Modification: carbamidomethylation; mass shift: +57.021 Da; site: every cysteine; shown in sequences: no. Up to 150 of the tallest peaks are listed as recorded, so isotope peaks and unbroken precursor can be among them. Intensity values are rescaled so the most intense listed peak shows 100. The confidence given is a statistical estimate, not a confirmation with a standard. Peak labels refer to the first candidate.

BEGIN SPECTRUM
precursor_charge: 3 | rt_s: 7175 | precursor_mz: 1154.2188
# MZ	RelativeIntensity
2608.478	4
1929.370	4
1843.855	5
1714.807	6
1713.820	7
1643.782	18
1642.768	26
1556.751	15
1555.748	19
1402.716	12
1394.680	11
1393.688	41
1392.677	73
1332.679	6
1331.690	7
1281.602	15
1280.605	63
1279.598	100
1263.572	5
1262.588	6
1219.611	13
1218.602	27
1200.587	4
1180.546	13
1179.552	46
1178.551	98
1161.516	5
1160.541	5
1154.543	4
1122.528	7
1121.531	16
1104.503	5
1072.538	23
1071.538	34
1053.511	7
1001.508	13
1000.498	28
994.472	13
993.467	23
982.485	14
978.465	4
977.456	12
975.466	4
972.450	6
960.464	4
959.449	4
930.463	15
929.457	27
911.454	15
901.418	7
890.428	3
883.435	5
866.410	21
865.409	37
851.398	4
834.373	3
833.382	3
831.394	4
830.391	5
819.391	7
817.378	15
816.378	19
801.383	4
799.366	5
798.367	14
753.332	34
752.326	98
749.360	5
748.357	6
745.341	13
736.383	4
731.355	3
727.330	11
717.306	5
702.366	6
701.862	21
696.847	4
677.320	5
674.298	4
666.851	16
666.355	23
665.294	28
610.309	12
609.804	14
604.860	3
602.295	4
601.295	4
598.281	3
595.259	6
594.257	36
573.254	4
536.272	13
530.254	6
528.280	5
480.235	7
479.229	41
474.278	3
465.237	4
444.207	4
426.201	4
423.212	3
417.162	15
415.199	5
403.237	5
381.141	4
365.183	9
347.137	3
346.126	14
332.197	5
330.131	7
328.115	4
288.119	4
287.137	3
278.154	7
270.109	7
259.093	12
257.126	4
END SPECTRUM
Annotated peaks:
278.154: y2
365.183: y3
479.229: y5
594.257: y6
665.294: y7
752.326: y8
865.409: y9
993.467: y10
1121.531: y11
1178.551: y12
1279.598: y13
1392.677: y14
696.847: y14^2
1555.748: y15
1642.768: y16
1713.820: y17
444.207: b5
573.254: b6
674.298: b7
745.341: b8
816.378: b9
929.457: b10
1000.498: b11
1071.538: b12
1218.602: b13
1331.690: b14
1402.716: b15
975.466: y10-H2O
1104.503: y11-NH3
1160.541: y12-H2O
1161.516: y12-NH3
1262.588: y13-NH3
977.456: y19-H2O^2
426.201: b5-H2O
727.330: b8-H2O
798.367: b9-H2O
911.454: b10-H2O
982.485: b11-H2O
1053.511: b12-H2O
1200.587: b13-H2O
257.126: internal QQ
259.093: internal EE
270.109: internal SAE-H2O
287.137: internal TGQ
288.119: internal SAE
328.115: internal SEE-H2O
330.131: internal AEE
332.197: internal AFL
346.126: internal SEE
403.237: internal LAAF
417.162: internal SAEE
465.237: internal SYIT
480.235: y5 13C
595.259: y6 13C
753.332: y8 13C
799.366: b9-H2O 13C
817.378: b9 13C
866.410: y9 13C
930.463: b10 13C
994.472: y10 13C
1001.508: b11 13C
1072.538: b12 13C
1122.528: y11 13C
1179.552: y12 13C
1180.546: y12 13C2
1219.611: b13 13C
1280.605: y13 13C
1281.602: y13 13C2
1393.688: y14 13C
1394.680: y14 13C2
1556.751: y15 13C
1643.782: y16 13C
Likeliest peptide: VGSAEETAALAAFLASEEASYITGQQISADGGSMK
Match probability: 99%
Modified residues: none
Formula: C147H234N38O56S
Theoretical neutral mass: 3459.6352 Da
Intensity explained: 83%
Bond coverage: 26 of 34
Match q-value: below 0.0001
Protein: NADPH-dependent reductase BacG (bacG, P39644)
Order not fixed by the main ion series: V1-E5, S16-E18, M34-K35

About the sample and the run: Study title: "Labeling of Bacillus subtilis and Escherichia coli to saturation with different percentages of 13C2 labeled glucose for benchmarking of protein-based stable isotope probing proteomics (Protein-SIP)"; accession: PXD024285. Organisms in this study: Escherichia coli and Bacillus subtilis subsp. subtilis 6051-HGW. Conditions of this sample: strain: ATCC 6051; material: cells; medium: Bacillus minimal medium with glucose; treatment: glucose-2-13C labeling; dose: 0% 13C2 glucose (natural abundance). The sample was digested using trypsin. Spectra were acquired by HCD fragmentation; the instrument was Q Exactive Plus.